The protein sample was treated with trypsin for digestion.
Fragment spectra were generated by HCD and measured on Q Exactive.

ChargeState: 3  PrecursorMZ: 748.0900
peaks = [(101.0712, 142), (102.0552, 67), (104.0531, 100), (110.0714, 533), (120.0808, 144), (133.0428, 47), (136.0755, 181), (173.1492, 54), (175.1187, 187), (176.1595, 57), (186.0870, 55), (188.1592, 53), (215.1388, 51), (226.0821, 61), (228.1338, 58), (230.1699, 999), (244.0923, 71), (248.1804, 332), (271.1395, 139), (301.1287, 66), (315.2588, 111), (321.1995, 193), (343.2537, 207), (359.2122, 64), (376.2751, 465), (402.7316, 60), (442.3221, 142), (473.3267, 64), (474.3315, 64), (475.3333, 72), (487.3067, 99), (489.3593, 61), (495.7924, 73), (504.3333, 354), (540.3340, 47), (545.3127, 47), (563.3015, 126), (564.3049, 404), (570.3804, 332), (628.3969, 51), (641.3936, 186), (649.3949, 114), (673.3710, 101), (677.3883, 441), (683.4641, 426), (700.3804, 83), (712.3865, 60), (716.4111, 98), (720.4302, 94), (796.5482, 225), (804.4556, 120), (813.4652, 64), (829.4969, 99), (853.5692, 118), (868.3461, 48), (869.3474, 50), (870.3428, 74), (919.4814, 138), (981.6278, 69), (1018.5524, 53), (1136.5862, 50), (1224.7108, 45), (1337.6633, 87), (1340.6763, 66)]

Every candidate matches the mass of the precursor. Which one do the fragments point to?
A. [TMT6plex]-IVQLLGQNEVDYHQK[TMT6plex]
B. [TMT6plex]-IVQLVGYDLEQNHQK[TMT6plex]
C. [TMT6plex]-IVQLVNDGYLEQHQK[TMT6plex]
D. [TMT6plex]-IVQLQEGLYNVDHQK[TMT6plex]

(A)
b and y ions that find a matching peak: 16 for A, 8 for B, 8 for C and 8 for D.

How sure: very high
Fragment ions: 376.2751 -> y1 +K[TMT6plex], 504.3333 -> y2 +Q, 641.3936 -> y3 +H, 321.1995 -> y3^2+, 804.4556 -> y4 +Y, 402.7316 -> y4^2+, 919.4814 -> y5 +D, 1018.5524 -> y6 +V, 343.2537 -> b1 +[TMT6plex]-I, 442.3221 -> b2 +V, 570.3804 -> b3 +Q, 683.4641 -> b4 +L, 796.5482 -> b5 +L, 853.5692 -> b6 +G, 981.6278 -> b7 +Q, 1224.7108 -> b9 +NE, 487.3067 -> y2-NH3, 315.2588 -> a1, 186.0870 -> internal GQ, 226.0821 -> internal NE-H2O, 228.1338 -> internal VQ, 244.0923 -> internal NE, 301.1287 -> internal YH, 101.0712 -> Imm-Q, 102.0552 -> Imm-E, 110.0714 -> Imm-H, 136.0755 -> Imm-Y, 230.1699 -> cleaved tag